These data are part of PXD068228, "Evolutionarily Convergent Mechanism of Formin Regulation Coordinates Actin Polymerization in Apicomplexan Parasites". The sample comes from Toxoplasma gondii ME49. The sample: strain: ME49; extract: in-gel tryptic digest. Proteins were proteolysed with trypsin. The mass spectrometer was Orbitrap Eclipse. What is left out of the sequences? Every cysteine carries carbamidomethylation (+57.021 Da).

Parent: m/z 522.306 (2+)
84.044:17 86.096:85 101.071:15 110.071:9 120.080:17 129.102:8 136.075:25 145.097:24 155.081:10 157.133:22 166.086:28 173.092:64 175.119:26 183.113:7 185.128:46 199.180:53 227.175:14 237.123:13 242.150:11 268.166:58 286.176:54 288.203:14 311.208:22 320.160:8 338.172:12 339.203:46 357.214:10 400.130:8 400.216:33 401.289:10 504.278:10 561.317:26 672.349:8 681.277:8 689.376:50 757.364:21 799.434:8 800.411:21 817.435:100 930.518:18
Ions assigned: 175.119 y1 +R, 288.203 y2 +L, 401.289 y3 +L, 561.317 y4 +C, 689.376 y5 +Q, 817.435 y6 +Q, 930.518 y7 +L, 227.175 b2 +LL, 672.349 y5-NH3, 800.411 y6-NH3, 199.180 a2, 242.150 internal LQ, 84.044 Imm-Q-NH3, 86.096 Imm-L/I, 101.071 Imm-Q
Peptide matches:
1) LLQQCLLR [0.99]
Modifications: only the fixed ones | Molecular formula: C45H82N14O12S | Calculated monoisotopic mass: 1042.5957 Da | Bond coverage: 7 of 7 | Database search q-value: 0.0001 | Protein: holo-[acyl-carrier-protein] synthase (TGME49_214440, S8ET05) | Residues whose order the peaks leave open: none